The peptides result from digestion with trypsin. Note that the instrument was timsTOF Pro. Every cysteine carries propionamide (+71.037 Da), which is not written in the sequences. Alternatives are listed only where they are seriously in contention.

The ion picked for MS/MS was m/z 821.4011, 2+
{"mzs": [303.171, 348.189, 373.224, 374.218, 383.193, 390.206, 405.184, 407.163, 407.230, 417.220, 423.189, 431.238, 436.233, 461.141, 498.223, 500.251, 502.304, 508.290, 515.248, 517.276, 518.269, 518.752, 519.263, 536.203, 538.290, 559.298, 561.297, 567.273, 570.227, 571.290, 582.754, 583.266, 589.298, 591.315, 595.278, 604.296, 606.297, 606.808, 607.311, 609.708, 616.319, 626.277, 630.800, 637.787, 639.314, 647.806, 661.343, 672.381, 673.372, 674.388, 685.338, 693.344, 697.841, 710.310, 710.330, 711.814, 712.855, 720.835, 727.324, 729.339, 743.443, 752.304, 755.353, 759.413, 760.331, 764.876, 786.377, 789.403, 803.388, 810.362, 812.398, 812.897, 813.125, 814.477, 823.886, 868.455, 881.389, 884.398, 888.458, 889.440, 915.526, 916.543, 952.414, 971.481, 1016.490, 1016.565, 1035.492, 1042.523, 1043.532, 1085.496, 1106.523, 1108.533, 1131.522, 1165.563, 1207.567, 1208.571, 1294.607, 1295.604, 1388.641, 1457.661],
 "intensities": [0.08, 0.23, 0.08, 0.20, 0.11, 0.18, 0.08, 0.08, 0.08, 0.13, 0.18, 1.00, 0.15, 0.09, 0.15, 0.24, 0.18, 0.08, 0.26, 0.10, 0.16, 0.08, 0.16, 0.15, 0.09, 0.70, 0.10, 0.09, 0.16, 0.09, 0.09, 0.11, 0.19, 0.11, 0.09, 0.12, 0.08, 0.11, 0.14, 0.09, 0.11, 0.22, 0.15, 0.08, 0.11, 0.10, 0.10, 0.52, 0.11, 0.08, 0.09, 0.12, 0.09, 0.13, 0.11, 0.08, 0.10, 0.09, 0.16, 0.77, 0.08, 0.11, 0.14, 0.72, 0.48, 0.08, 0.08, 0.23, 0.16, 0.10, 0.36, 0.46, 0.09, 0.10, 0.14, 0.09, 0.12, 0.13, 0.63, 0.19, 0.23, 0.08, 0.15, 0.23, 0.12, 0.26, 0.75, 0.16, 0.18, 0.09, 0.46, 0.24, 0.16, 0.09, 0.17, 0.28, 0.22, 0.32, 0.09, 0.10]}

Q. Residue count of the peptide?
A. 16 residues long.

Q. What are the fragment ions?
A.
374.218 y(4)
431.238 y(5) +G
559.298 y(6) +Q
672.381 y(7) +I
759.413 y(8) +S
888.458 y(9) +E
1035.492 y(10) +M[Oxidation]
1106.523 y(11) +A
1207.567 y(12) +T
604.296 y(12)(2+)
1294.607 y(13) +S
647.806 y(13)(2+)
1457.661 y(14) +Y
729.339 y(14)(2+)
348.189 b(3) +ALY
607.311 b(6) +STA
595.278 y(12)-H2O(2+)
720.835 y(14)-NH3(2+)
417.220 b(4)-H2O
518.269 b(5)-H2O
589.298 b(6)-H2O
952.414 b(9)-H2O
789.403 precursor-CH4SO(2+)
812.398 precursor-H2O(2+)
812.897 precursor-NH3(2+)
407.163 int. STAM[Oxidation]
423.189 int. YSTA
1295.604 y(13) isotope

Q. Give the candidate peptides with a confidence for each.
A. ALYSTAM[Oxidation]ESIQGGAAR, 99%

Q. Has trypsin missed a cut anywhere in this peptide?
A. Missed cleavages: none.

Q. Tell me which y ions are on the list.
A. y4, y5, y6, y7, y8, y9, y10, y11, y12, y13 and y14.

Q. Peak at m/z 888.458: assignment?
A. The m/z 888.458 peak is y(9), meaning the last 9 residues (ESIQGGAAR), charge 1+.